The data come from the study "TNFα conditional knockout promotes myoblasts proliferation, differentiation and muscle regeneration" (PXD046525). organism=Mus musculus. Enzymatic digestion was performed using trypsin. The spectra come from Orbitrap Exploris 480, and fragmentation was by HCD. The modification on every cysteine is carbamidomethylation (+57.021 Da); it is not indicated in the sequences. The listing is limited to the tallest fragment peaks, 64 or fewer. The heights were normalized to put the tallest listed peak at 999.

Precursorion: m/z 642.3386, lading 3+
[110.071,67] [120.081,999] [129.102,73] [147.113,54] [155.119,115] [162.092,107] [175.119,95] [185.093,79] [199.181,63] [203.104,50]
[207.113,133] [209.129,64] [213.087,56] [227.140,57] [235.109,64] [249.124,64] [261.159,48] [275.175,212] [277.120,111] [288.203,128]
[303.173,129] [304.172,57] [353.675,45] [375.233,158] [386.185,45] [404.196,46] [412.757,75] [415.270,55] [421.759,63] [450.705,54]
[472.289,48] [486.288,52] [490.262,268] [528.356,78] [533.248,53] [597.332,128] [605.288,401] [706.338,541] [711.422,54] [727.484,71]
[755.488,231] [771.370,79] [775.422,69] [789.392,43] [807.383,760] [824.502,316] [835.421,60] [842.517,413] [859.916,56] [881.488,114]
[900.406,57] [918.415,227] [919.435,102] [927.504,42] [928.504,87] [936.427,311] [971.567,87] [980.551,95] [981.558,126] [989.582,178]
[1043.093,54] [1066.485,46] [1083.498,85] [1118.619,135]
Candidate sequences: {"[Delta:H(2)C(2)]-KLFIGGLSFETTDDSLR": "likely, 65%"}
Observed mass: 1923.994 Da
Peak labels: 175.119 y1+; 288.203 y2+; 375.233 y3+; 490.262 y4+; 605.288 y5+; 706.338 y6+; 353.675 y6++; 807.383 y7+; 404.196 y7++; 936.427 y8+; 1083.498 y9+; 155.119 b1+; 415.270 b3+; 528.356 b4+; 755.488 b7+; 842.517 b8+; 421.759 b8++; 989.582 b9+; 1118.619 b10+; 918.415 y8-H2O+; 1066.485 y9-NH3+; 533.248 y9-H2O++; 824.502 b8-H2O+; 412.757 b8-H2O++; 971.567 b9-H2O+; 486.288 b9-H2O++; 727.484 a7+; 185.093 int. TT-H2O; 203.104 int. TT; 207.113 int. SF-CO; 235.109 int. SF; 249.124 int. FE-CO; 261.159 int. LF; 277.120 int. FE; 120.081 F immonium